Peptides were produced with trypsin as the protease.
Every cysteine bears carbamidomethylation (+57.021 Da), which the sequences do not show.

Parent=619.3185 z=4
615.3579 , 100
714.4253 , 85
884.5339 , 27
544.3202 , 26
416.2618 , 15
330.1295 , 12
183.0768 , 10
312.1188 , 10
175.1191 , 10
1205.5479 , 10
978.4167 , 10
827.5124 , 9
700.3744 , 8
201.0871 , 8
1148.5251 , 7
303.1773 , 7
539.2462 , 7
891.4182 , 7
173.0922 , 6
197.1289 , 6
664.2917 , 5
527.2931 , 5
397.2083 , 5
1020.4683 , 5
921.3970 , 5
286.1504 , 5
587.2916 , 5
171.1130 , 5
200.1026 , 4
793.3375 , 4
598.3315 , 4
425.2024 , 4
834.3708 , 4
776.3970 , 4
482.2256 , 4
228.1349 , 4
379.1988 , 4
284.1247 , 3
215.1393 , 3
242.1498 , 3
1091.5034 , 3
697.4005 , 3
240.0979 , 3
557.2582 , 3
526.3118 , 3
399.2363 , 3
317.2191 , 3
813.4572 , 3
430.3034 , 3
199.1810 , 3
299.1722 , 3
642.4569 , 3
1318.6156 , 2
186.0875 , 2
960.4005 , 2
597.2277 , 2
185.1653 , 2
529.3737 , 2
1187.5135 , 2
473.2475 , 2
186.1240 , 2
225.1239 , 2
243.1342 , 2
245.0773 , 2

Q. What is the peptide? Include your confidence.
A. EAEIGGLSGKFEDEQGLVAQLQR (99%)

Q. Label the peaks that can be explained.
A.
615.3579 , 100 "y5"
714.4253 , 85 "y6"
884.5339 , 27 "y8"
544.3202 , 26 "y4"
416.2618 , 15 "y3"
330.1295 , 12 "b3"
183.0768 , 10 "b2-H2O"
312.1188 , 10 "b3-H2O"
175.1191 , 10 "y1"
1205.5479 , 10 "?"
978.4167 , 10 "?"
827.5124 , 9 "y7"
700.3744 , 8 "?"
201.0871 , 8 "b2"
1148.5251 , 7 "?"
303.1773 , 7 "y2"
539.2462 , 7 "b6-H2O"
891.4182 , 7 "?"
173.0922 , 6 "a2"
197.1289 , 6 "?"
664.2917 , 5 "?"
527.2931 , 5 "y4-NH3"
397.2083 , 5 "?"
1020.4683 , 5 "?"
921.3970 , 5 "?"
286.1504 , 5 "y2-NH3"
587.2916 , 5 "?"
171.1130 , 5 "int IG"
200.1026 , 4 "int AQ"
793.3375 , 4 "?"
598.3315 , 4 "y5-NH3"
425.2024 , 4 "b4-H2O"
834.3708 , 4 "?"
776.3970 , 4 "?"
482.2256 , 4 "b5-H2O"
228.1349 , 4 "int IGG"
379.1988 , 4 "?"
284.1247 , 3 "?"
215.1393 , 3 "int EI-CO"
242.1498 , 3 "int QL"
1091.5034 , 3 "?"
697.4005 , 3 "y6-NH3"
240.0979 , 3 "?"
557.2582 , 3 "b6"
526.3118 , 3 "y4-H2O"
399.2363 , 3 "y3-NH3"
317.2191 , 3 "?"
813.4572 , 3 "?"
430.3034 , 3 "?"
199.1810 , 3 "?"
299.1722 , 3 "int QGL"
642.4569 , 3 "?"
1318.6156 , 2 "?"
186.0875 , 2 "int QG"
960.4005 , 2 "?"
597.2277 , 2 "?"
185.1653 , 2 "?"
529.3737 , 2 "?"
1187.5135 , 2 "?"
473.2475 , 2 "?"
186.1240 , 2 "int GK"
225.1239 , 2 "int EI-H2O"
243.1342 , 2 "int EI"
245.0773 , 2 "int ED"

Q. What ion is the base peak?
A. The signal at m/z 615.3579 corresponds to y5, namely the last 5 residues (AQLQR), charge 1+.

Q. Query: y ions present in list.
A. y1, y2, y3, y4, y5, y6, y7 and y8.